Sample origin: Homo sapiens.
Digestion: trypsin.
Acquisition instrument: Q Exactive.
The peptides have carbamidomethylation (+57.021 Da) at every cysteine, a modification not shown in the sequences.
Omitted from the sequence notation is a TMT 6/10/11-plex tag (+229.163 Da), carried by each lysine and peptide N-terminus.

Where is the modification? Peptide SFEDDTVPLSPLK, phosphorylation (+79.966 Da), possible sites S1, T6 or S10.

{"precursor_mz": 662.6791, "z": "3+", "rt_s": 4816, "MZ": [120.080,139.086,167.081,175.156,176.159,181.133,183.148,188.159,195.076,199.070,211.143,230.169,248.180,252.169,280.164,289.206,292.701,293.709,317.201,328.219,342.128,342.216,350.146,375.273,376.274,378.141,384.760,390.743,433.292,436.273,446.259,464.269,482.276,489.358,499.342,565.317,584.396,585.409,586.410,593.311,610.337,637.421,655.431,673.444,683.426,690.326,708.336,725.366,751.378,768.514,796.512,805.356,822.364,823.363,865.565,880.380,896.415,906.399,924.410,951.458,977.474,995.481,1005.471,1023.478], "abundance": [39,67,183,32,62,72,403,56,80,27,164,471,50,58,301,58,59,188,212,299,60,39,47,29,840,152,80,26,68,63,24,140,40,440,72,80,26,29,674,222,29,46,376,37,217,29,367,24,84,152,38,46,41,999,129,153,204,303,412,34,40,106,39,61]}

A modification at S10 accounts for y6^2+ at 482.276, b6 at 924.410 and b7 at 1023.478, whereas one at T6 does not. Take b4 at 708.336, b5 at 823.363 and b6 at 924.410: this evidence fits S10 and not S1. The peptide is SFEDDTVPLS[Phospho]PLK, with the modification on S10.

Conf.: 99%
Matched peaks:
120.08,imm. F
183.15,internal PL-CO
211.14,internal PL
230.17,intact tag
289.21,a1
293.71,y3^2+
317.20,b1
328.22,y4-H3PO4^2+
376.27,y1
378.14,internal PLS[Phospho]
384.76,y5-H3PO4^2+
433.29,y6-H3PO4^2+
436.27,a2
446.26,b2-H2O
464.27,b2
482.28,y6^2+
489.36,y2
565.32,a3
586.41,y3
593.31,b3
655.43,y4-H3PO4
690.33,b4-H2O
708.34,b4
768.51,y5-H3PO4
805.36,b5-H2O
823.36,b5
865.57,y6-H3PO4
896.42,a6
906.40,b6-H2O
924.41,b6
995.48,a7
1005.47,b7-H2O
1023.48,b7